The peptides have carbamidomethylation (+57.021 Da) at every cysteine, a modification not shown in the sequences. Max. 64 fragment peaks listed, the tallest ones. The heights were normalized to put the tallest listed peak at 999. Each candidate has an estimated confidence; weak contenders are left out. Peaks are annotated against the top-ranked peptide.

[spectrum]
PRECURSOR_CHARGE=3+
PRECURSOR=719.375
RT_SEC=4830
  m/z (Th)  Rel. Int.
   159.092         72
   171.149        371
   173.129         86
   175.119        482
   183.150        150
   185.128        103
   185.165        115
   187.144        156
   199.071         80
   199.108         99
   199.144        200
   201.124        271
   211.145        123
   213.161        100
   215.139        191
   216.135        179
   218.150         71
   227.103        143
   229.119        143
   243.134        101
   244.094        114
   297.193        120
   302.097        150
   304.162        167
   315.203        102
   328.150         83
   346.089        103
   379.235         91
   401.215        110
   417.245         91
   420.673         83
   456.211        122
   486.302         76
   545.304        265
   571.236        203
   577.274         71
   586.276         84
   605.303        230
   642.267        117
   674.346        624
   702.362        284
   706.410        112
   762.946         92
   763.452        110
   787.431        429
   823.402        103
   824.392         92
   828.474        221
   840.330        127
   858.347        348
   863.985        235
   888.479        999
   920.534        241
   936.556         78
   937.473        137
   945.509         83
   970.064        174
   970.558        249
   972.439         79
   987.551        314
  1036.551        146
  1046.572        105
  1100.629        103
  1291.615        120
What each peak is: 171.149 a2, 175.119 y1, 199.144 b2, 304.162 y2, 328.150 internal-PET, 417.245 y3, 456.211 internal-PETQ, 545.304 y4, 571.236 internal-PETQD, 674.346 y5, 787.431 y6, 888.479 y7, 987.551 y8, 1100.629 y9
First choice: VVPETQDASELVTLEQLER
How sure: 0.99
PTMs: none | Chemical formula: C92H154N24O35 | Matched intensity: 40% | Backbone bonds with an ion: 10 of 18 | Protein match: Sigma-54 dependent DNA-binding response regulator (MXAN_0937, Q1DDS5) | Residues the ladder does not order: P3-E10

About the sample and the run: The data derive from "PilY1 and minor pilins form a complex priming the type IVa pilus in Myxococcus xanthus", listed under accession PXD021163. Material from Myxococcus xanthus DK 1622 was analysed. Sample details: strain: DK1622 derivative. The digestion used trypsin. Instrument of acquisition: Q Exactive.